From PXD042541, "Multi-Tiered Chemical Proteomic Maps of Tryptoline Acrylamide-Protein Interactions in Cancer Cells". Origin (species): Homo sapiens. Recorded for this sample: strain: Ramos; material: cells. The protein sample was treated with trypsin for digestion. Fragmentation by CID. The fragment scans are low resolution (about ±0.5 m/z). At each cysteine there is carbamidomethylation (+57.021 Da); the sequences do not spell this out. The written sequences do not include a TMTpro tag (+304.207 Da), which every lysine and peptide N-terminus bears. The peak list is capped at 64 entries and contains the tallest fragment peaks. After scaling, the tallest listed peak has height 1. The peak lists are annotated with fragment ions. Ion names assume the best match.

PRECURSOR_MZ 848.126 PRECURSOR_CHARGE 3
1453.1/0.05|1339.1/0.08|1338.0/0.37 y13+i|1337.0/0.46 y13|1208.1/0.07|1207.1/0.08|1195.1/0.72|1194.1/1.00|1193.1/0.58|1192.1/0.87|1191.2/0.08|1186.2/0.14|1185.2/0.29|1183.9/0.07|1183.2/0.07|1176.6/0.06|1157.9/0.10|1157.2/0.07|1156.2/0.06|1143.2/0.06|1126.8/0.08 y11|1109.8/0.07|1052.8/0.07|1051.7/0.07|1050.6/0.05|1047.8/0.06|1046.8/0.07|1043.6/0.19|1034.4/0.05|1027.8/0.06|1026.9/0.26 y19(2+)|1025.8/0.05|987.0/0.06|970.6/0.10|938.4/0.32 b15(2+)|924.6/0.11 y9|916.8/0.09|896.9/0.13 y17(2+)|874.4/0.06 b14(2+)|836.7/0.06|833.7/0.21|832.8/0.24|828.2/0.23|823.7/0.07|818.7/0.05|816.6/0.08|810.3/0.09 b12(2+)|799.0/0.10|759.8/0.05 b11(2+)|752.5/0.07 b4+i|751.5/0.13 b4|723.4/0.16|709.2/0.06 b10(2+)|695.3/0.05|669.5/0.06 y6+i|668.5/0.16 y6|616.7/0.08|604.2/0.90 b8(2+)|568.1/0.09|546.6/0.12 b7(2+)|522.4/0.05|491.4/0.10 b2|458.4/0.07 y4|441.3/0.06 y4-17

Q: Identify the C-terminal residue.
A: It is arginine (R).

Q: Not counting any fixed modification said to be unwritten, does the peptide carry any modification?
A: No, nothing to report.

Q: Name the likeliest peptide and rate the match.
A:
* GEIFPSRDPITTAGQPLPGER | 99%